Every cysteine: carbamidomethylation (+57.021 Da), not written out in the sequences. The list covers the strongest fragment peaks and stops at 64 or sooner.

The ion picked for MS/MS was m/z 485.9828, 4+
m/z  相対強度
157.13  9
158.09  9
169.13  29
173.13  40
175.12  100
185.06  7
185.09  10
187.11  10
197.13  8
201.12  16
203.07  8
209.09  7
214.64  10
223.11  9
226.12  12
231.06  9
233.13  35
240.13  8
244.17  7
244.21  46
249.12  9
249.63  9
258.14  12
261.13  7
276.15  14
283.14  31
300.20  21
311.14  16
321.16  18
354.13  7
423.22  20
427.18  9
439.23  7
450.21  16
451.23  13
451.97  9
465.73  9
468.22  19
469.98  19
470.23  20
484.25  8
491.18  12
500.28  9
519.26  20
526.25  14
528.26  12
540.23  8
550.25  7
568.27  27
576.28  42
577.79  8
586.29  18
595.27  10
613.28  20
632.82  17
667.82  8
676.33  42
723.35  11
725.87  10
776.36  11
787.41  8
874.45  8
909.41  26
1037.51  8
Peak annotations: 276.15 y2; 423.22 y3; 586.29 y4; 723.35 y5; 909.41 y7; 1037.51 y8; 519.26 y8++; 576.28 y9++; 632.82 y10++; 676.33 y11++; 451.23 y11+++; 725.87 y12++; 484.25 y12+++; 261.13 b2; 491.18 b4; 258.14 y2-H2O; 568.27 y4-H2O; 667.82 y11-NH3++; 197.13 b2-CH4SO; 427.18 b4-CH4SO; 526.25 b5-CH4SO; 613.28 b6-CH4SO; 233.13 a2; 469.98 prec-CH4SO++++; 470.23 prec-CH4SO++++ M+1
Top hit: M[+15.9949]IDDVSINKGEHYFEK, firm
Monoisotopic mass: 1939.8986 Da; Precursor error: +1.8 ppm; Cleavages seen: 11 of 15; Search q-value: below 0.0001; Protein: Phosphotransferase (EHI_098560, A0A8U0WP47); Protein positions: 253-268; Species: Entamoeba histolytica; Precursor neutral mass: 1939.902 Da; Stretches of unproven order: M1-I2, G10-E11, E15-K16

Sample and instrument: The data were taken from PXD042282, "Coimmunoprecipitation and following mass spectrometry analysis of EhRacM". The sample was prepared from Entamoeba histolytica HM-1:IMSS. The study asks which proteins bind the Rho small GTPase EhRacM, a negative regulator of macropinocytosis in Entamoeba histolytica. HA-tagged EhRacM and an empty HA vector (mock) were expressed in trophozoites, crosslinked, and immunoprecipitated with anti-HA. Three independent co-IP pairs were analysed by shotgun proteomics. Recorded for this sample: strain: HM-1:IMSS; material: trophozoites; genotype: HA-EhRacM overexpression; treatment: DSP crosslinking; medium: BIS medium; extract: anti-HA co-immunoprecipitation eluate. The enzyme used for digestion was trypsin. Measurements were performed with Orbitrap Fusion Lumos as the instrument.